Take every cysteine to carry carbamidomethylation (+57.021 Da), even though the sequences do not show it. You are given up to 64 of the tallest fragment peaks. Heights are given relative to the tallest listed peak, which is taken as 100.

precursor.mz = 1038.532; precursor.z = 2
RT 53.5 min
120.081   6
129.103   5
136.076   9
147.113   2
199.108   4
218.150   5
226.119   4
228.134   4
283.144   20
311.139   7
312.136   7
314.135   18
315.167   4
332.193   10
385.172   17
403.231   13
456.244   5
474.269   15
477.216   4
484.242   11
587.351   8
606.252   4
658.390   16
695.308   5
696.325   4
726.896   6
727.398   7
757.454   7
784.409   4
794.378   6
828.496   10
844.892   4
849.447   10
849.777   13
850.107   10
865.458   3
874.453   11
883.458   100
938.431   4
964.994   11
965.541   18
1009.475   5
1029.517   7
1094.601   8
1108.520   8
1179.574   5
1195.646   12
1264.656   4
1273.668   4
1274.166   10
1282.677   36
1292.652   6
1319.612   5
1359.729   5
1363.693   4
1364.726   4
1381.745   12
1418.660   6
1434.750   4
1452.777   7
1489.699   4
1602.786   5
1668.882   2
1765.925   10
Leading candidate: FYPTDAVSTEHAVALAANAK [99%]
Chemical formula: C93H142N24O30; Calculated monoisotopic mass: 2075.0324 Da; Explained intensity: 75%; Bonds covered: 17 of 19; Source protein: Transketolase-like protein 1 (TKTL1, P51854); Protein positions: 420-439; Taxon: Homo sapiens; Order not shown by the fragments: P3-T4, E10-H11
Peak identities:
- 120.08: Imm-F
- 129.10: y1-H2O
- 136.08: Imm-Y
- 147.11: y1
- 199.11: PT internal
- 218.15: y2
- 283.14: a2
- 311.14: b2
- 314.14: PTD internal
- 315.17: y3-NH3
- 332.19: y3
- 385.17: PTDA internal
- 403.23: y4
- 474.27: y5
- 484.24: PTDAV internal
- 587.35: y6
- 606.25: b5-H2O
- 658.39: y7
- 695.31: b6
- 726.90: y15²⁺
- 727.40: y15²⁺ isotope
- 757.45: y8
- 784.41: y16²⁺
- 794.38: b7
- 828.50: y9
- 874.45: y18-H2O²⁺
- 883.46: y18²⁺
- 964.99: y19²⁺
- 1029.52: precursor-H2O²⁺
- 1094.60: y11
- 1195.65: y12
- 1264.66: y13-H2O
- 1282.68: y13
- 1364.73: y14-NH3
- 1381.75: y14
- 1418.66: b13
- 1452.78: y15
- 1489.70: b14
- 1602.79: b15
- 1765.93: y18

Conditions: The biological material was derived from Homo sapiens. Precursor fragmentation: HCD.